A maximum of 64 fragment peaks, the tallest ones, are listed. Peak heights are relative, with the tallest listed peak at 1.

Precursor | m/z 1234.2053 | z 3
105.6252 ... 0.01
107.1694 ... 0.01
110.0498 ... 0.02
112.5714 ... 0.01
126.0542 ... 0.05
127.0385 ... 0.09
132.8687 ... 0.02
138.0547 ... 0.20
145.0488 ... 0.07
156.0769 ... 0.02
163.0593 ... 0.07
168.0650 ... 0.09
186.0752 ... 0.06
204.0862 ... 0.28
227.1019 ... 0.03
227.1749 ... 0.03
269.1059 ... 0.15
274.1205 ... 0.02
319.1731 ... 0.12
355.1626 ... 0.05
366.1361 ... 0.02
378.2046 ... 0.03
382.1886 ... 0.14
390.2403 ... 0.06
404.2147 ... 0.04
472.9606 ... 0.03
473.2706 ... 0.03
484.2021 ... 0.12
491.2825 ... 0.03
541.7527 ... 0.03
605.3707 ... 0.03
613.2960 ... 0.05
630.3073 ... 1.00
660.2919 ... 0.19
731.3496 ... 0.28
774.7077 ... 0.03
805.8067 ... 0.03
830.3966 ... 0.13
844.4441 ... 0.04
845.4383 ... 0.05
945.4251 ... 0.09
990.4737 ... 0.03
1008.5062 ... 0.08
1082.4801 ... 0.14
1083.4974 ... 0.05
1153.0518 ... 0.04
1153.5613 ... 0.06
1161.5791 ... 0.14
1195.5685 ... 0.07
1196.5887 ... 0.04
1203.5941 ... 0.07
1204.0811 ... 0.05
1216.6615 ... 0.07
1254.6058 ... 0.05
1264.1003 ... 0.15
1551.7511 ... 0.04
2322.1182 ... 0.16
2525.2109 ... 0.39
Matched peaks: 138.0547 is ox HexNAc fragment; 168.0650 is ox HexNAc-2H2O; 186.0752 is ox HexNAc-H2O; 204.0862 is ox HexNAc; 227.1019 is int(PE); 269.1059 is b2; 319.1731 is y3; 366.1361 is ox HexHexNAc; 382.1886 is b3; 541.7527 is y10^2+; 660.2919 is y6; 774.7077 is Y0^3+; 830.3966 is y8; 945.4251 is y9; 1082.4801 is y10; 1161.5791 is Y0^2+; 1195.5685 is y11; 1551.7511 is y15; 2322.1182 is Y0; 2525.2109 is Y1
ID: MHIFQN[Glycan:HexNAc2Hex6]GSLVIHDVAPEDSGR, strong, 90%
Modifications: an N-glycan of composition HexNAc2Hex6 on N6; Elemental formula: C152H242N32O72S; Calculated mass: 3699.5980 Da; Mass error: -1.0 ppm; Matched intensity: 46%

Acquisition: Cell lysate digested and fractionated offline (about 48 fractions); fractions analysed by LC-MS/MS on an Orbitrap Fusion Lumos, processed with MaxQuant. Digested with trypsin. The mass spectrometer used for acquisition was Orbitrap Fusion Lumos.